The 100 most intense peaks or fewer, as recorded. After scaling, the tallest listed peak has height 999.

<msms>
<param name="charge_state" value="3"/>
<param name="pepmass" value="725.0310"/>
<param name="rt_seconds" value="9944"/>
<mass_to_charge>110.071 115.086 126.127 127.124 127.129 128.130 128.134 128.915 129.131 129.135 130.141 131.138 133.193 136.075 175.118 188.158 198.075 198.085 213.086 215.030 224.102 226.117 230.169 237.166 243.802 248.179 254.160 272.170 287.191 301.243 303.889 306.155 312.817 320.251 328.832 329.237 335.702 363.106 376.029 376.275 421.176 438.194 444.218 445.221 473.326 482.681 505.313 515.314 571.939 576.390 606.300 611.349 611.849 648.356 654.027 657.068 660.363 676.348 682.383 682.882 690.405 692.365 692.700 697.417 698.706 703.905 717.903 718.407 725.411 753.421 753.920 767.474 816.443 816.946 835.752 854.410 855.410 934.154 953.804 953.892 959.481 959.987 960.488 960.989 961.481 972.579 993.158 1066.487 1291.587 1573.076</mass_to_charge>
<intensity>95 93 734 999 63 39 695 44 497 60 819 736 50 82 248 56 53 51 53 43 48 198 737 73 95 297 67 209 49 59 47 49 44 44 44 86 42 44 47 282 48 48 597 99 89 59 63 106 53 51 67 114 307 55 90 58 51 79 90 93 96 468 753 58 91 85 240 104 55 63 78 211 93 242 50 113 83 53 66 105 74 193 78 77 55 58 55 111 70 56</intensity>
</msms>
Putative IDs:
1. [TMT6plex]-VWLRPQPDAAAAGS[Phospho]PRGD - 99%
Formula: C89[13C]4H147N27[15N]O30P; Theoretical neutral mass: 2172.0680 Da; Intensity explained: 64%; Species: Chlamydomonas reinhardtii
Labelled peaks: 127.124 tag reporter, 130.141 tag reporter, 692.700 p-H3PO4+++ isotope, 230.169 tag ion, 131.138 tag reporter, 126.127 tag reporter, 128.134 tag reporter, 444.218 y4, 129.131 tag reporter, 692.365 p-H3PO4+++, 717.903 b11++, 767.474 b4-NH3, 611.349 b8++, 854.410 y10-H3PO4, 1066.487 y12-H3PO4, 515.314 b2, 718.407 b11++ isotope, 445.221 y4 isotope, 816.443 b14-H3PO4++, 682.882 b10++ isotope, 682.383 b10++, 329.237 b1, 855.410 y10-H3PO4 isotope, 753.920 b12++ isotope, 1291.587 y14-H3PO4, 753.421 b12++, 127.129 tag reporter, 505.313 b6++, 129.135 tag reporter, 301.243 a1, 438.194 int PQPD, 128.130 tag reporter

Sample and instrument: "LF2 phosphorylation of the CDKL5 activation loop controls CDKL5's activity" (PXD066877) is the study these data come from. Organism of origin: Chlamydomonas reinhardtii. The sample: method: TMT 6-plex, Q Exactive Plus. Proteins were subjected to digestion with trypsin. The fragments were produced by HCD.